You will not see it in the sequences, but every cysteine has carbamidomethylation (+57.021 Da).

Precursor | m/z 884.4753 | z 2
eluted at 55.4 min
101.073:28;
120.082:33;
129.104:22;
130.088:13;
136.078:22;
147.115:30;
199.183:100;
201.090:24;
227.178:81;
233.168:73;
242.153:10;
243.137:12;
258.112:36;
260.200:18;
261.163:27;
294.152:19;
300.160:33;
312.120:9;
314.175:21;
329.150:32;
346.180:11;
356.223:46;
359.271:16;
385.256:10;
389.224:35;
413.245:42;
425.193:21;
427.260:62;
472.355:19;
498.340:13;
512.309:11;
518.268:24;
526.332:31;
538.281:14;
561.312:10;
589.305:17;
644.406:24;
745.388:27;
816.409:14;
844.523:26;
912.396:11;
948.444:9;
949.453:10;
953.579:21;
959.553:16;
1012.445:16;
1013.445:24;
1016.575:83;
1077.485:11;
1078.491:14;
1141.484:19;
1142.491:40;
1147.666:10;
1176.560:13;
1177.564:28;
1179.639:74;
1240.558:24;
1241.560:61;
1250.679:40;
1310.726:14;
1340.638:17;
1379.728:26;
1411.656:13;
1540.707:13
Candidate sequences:
  FIQEAYGDSLGDIVIK	almost certain
PTMs: none
Theoretical neutral mass: 1766.9091 Da
Precursor error: +15.3 ppm
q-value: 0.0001
Protein: Metal ABC transporter ATP-binding protein (RAK27_11220, A0AAW9K7K1)
Position in protein: 225-240
Peak annotations:
101.073:28 "imm. Q";
120.082:33 "imm. F";
129.104:22 "y1-H2O";
130.088:13 "y1-NH3";
136.078:22 "imm. Y";
147.115:30 "y1";
199.183:100 "none";
201.090:24 "none";
227.178:81 "none";
233.168:73 "a2";
242.153:10 "none";
243.137:12 "none";
258.112:36 "none";
260.200:18 "y2";
261.163:27 "b2";
294.152:19 "none";
300.160:33 "none";
312.120:9 "none";
314.175:21 "none";
329.150:32 "internal QEA";
346.180:11 "none";
356.223:46 "none";
359.271:16 "y3";
385.256:10 "none";
389.224:35 "b3";
413.245:42 "none";
425.193:21 "none";
427.260:62 "none";
472.355:19 "y4";
498.340:13 "none";
512.309:11 "none";
518.268:24 "b4";
526.332:31 "none";
538.281:14 "none";
561.312:10 "a5";
589.305:17 "b5";
644.406:24 "y6";
745.388:27 "y14-H2O++";
816.409:14 "none";
844.523:26 "y8";
912.396:11 "none";
948.444:9 "none";
949.453:10 "none";
953.579:21 "none";
959.553:16 "y9";
1012.445:16 "none";
1013.445:24 "none";
1016.575:83 "y10";
1077.485:11 "none";
1078.491:14 "none";
1141.484:19 "none";
1142.491:40 "none";
1147.666:10 "none";
1176.560:13 "none";
1177.564:28 "none";
1179.639:74 "y11";
1240.558:24 "none";
1241.560:61 "none";
1250.679:40 "y12";
1310.726:14 "none";
1340.638:17 "none";
1379.728:26 "y13";
1411.656:13 "none";
1540.707:13 "none"
Apparently also in the isolation window: LIEAVVETDEELMM(ox)K [z=2] - b2 227.18, y2 294.15, b3 356.22, y3 425.19, b4 427.26, b5 526.33, y4 538.28, y8 1012.45, y9 1141.48, y10 1240.56

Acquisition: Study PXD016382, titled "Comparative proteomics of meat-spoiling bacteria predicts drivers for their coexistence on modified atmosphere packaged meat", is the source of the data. Sample details: material: bacterial cells; medium: meat simulation medium; time: exponential growth phase. The proteins had been digested by trypsin. Spectra were acquired by HCD fragmentation; the instrument was Q Exactive HF-X.